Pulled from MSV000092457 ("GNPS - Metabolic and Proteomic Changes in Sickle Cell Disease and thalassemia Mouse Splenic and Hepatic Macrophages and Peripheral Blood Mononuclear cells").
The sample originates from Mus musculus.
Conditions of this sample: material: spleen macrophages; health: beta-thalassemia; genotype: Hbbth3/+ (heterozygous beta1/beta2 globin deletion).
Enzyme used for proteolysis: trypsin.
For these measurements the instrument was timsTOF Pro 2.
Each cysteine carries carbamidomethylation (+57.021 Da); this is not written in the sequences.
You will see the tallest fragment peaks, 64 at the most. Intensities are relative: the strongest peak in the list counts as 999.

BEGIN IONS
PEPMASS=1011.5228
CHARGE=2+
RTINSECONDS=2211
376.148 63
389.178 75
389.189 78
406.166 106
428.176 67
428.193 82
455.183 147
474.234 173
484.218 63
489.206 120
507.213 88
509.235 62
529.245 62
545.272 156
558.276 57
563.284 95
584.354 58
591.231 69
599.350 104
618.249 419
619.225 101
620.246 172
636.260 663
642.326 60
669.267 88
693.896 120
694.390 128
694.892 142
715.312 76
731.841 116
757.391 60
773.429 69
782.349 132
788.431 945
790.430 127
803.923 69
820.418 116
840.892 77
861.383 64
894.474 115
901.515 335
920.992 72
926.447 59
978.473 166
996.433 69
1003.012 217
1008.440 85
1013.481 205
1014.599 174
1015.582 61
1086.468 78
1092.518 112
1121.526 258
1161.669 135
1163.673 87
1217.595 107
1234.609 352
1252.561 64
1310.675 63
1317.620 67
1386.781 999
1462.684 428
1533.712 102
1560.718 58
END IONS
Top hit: YAGNTEPQFIIPSCIAIK, probability 90%
Formula: C92H144N22O27S
Calculated mass: 2021.0292 Da
Share of listed intensity explained: 53%
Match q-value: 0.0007
Organism: Mus musculus
Measured neutral mass: 2021.031 Da
Cleavage: one end was not made by the enzyme
Ion assignments:
489.206 → b5-H2O+
529.245 → internal PSCIA
599.350 → internal PQFII
618.249 → b6-H2O+
636.260 → b6+
642.326 → internal PSCIAI
693.896 → y12++
788.431 → y7+
894.474 → y16++
901.515 → y8+
920.992 → y17-H2O++
1003.012 → p-NH3++
1008.440 → b9+
1014.599 → y9+
1121.526 → b10+
1161.669 → y10+
1234.609 → b11+
1386.781 → y12+
1560.718 → b14-H2O+